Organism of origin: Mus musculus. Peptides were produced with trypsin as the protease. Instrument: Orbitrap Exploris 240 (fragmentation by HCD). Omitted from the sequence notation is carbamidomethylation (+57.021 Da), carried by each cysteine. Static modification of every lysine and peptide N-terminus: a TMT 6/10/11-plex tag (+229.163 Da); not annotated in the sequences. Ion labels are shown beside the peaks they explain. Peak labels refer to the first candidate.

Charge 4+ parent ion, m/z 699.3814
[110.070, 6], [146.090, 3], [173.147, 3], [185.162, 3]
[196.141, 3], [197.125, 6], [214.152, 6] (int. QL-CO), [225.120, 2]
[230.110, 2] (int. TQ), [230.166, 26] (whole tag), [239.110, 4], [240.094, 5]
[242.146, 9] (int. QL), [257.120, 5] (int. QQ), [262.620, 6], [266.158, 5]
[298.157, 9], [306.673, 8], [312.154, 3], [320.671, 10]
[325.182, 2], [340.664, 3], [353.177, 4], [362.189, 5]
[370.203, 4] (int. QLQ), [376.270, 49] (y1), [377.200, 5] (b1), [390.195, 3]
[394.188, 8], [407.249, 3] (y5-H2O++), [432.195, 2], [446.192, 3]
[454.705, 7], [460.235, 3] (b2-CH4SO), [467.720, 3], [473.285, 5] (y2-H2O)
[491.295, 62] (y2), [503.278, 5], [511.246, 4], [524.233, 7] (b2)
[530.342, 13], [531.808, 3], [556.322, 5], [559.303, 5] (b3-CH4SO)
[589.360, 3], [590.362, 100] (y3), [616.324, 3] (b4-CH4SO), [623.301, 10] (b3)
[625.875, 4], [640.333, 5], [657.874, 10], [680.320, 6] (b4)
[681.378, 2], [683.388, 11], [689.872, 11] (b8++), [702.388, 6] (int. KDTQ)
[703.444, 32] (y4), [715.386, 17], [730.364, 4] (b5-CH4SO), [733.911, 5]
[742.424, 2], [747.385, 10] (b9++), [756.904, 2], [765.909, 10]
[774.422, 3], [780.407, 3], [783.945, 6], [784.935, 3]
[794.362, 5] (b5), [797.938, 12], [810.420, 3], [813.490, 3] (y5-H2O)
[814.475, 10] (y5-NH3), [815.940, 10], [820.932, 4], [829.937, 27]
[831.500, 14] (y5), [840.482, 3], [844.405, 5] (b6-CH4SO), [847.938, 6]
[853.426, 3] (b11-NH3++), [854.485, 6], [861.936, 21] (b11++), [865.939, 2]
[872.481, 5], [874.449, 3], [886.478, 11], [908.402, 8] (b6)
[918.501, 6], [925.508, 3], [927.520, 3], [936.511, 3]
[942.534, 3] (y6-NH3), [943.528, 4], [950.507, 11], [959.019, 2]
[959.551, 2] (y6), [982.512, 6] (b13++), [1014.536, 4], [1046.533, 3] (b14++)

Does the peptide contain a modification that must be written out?
Yes, the following: oxidation on M1 and oxidation on M2.

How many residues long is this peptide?
18 residues.

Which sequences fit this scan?
M[+15.9949]M[+15.9949]VGNNLKDTQLQQIVDK
Probability correct: 0.99

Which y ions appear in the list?
y1, y2, y3, y4, y5 and y6.

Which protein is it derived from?
Calcineurin subunit B type 1 (Ppp3r1, Q63810), residues 118 to 135.

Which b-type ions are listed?
b1, b2, b3, b4, b5, b6, b8, b9, b11, b13 and b14.

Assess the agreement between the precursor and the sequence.
The computed m/z is 699.3907; the error is therefore -13.3 ppm.